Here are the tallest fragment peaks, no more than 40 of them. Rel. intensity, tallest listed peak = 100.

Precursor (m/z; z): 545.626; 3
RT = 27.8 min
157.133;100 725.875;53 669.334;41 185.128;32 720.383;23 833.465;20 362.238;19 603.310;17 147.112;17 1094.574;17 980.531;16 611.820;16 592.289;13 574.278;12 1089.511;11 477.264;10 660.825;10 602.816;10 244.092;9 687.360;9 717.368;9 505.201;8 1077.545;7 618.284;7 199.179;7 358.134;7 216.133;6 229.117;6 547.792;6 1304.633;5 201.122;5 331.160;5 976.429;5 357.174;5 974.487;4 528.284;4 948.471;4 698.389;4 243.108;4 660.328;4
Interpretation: ALLDQNFIKDDSKK
ID confidence: almost certain, 99%
PTMs: none
Explained intensity: 89%
Bonds covered: 11 of 13
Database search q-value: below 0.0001
From protein: Elongation factor Ts (tsf, A5FJI4)
Location: 286-299
Organism: Flavobacterium johnsoniae
Order not fixed by the main ion series: A1-L2, S12-K13
Fragment matches:
147.11	y1
157.13	a2
185.13	b2
201.12	int(LD-CO)
216.13	int(SK)
229.12	int(LD)
243.11	int(QN)
244.09	int(DQ)
331.16	int(DSK)
357.17	int(LDQ)
358.13	int(DQN)
362.24	y3
477.26	y4
505.20	int(DQNF)
547.79	y9++
574.28	y5-H2O
592.29	y5
602.82	y10-H2O++
603.31	y10-NH3++
611.82	y10++
660.33	y11-H2O++
660.83	y11-NH3++
669.33	y11++
717.37	y12-NH3++
720.38	y6
725.88	y12++
833.47	y7
980.53	y8
1077.55	y9-NH3
1094.57	y9

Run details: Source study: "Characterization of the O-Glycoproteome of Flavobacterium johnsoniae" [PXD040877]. Sample source (organism): Flavobacterium johnsoniae UW101. The sample: strain: UW101; material: soluble fraction; extract: SDS-PAGE gel bands, trypsin digest. Cleavage enzyme: trypsin. Instrument | Orbitrap Fusion Lumos.